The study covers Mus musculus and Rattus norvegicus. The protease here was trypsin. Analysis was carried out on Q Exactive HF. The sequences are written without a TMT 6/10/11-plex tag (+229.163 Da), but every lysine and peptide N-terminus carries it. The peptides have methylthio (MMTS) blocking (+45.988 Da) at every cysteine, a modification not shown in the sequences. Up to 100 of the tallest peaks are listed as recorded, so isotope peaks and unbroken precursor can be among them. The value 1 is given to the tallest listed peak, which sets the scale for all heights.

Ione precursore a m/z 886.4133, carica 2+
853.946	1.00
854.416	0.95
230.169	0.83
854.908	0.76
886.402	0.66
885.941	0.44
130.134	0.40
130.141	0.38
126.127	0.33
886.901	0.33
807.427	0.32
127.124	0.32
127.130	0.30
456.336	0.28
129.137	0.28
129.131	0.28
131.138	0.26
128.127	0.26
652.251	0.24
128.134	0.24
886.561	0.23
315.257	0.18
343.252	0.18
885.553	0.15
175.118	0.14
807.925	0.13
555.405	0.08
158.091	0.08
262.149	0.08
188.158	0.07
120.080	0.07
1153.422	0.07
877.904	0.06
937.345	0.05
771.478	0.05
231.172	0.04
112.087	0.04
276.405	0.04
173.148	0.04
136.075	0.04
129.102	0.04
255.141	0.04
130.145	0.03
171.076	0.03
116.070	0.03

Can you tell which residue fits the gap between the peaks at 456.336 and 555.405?
Taking the difference yields 99.069, in agreement with valine (V), residue mass 99.068.

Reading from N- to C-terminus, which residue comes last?
R (arginine).

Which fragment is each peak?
{"175.12": "y1 +R", "652.25": "y5", "343.25": "b1 +L", "456.34": "b2 +L", "555.41": "b3 +V", "771.48": "b5 +TD", "158.09": "y1-NH3", "937.35": "y8-CH4SO", "1153.42": "y10-CH4SO", "315.26": "a1", "854.42": "parent-CH4SO++", "877.90": "parent-NH3++", "112.09": "R-NH3 immonium", "230.17": "intact tag", "126.13": "reporter", "127.12": "reporter", "127.13": "reporter", "128.13": "reporter", "128.13": "reporter", "129.13": "reporter", "129.14": "reporter", "130.13": "reporter", "130.14": "reporter", "130.15": "reporter", "131.14": "reporter", "231.17": "intact tag isotope"}

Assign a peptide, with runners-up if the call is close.
1. LLVTDM[Oxidation]SDAEQCR | 0.99

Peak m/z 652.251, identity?
m/z: 652.251 | Ion: y5 | Description: the last 5 residues (AEQCR), charge 1+

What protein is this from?
Histone acetyltransferase type B catalytic subunit (Hat1, Q5M939, Rattus norvegicus), residues 337 to 349 (shared; other genes: 1).

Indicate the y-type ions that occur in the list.
y1 and y5.

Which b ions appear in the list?
b1, b2, b3 and b5.